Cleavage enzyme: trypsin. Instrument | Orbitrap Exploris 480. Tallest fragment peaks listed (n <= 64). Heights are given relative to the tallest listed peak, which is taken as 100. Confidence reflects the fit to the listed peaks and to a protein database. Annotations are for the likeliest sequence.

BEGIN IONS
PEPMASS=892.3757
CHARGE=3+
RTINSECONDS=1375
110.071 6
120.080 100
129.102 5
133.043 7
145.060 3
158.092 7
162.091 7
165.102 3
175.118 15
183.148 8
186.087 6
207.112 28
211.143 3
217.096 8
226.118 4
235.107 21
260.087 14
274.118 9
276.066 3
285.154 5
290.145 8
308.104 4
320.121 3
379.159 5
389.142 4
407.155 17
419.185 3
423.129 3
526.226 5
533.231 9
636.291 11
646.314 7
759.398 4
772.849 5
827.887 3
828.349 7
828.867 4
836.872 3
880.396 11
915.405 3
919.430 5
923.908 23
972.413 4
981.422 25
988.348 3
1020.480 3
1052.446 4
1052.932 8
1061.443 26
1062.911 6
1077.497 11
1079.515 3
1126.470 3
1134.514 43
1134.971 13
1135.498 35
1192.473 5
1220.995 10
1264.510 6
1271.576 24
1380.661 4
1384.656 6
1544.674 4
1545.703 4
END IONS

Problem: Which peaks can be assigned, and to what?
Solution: 110.07 -> imm(H), 120.08 -> imm(F), 133.04 -> imm(C(cam)), 145.06 -> int. SG, 158.09 -> y1-NH3, 175.12 -> y1, 207.11 -> a2, 217.10 -> b2-H2O, 235.11 -> b2, 260.09 -> int. SGD, 274.12 -> b3-H2O, 276.07 -> int. C(cam)D, 290.15 -> y2, 308.10 -> int. FC(cam), 320.12 -> int. GDF, 379.16 -> a4, 389.14 -> b4-H2O, 407.16 -> b4, 419.19 -> y3, 423.13 -> int. DFC(cam), 533.23 -> y4, 636.29 -> y11++, 646.31 -> y5, 759.40 -> y6, 772.85 -> y13++, 836.87 -> y14++, 880.40 -> y15++, 919.43 -> y7, 923.91 -> y16++, 972.41 -> y17-H2O++, 981.42 -> y17++, 1020.48 -> y8, 1052.93 -> y18-NH3++, 1061.44 -> y18++, 1077.50 -> y9, 1134.51 -> y10, 1134.97 -> y19++, 1221.00 -> y21++, 1264.51 -> y22++, 1271.58 -> y11, 1384.66 -> y12

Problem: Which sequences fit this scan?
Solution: FSGDFC(cam)DSSQC(cam)LHGGTC(cam)LLNEDR (0.90)

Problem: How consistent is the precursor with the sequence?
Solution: Calc. m/z 892.3688, error +7.7 ppm.

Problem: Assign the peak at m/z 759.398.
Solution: Ion: y6. m/z: 759.398. Corresponds to the last 6 residues (LLNEDR), charge 1+.

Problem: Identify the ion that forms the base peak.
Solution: Ion imm(F) is the peak at m/z 120.080: the immonium ion of phenylalanine.

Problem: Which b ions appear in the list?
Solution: b2 and b4.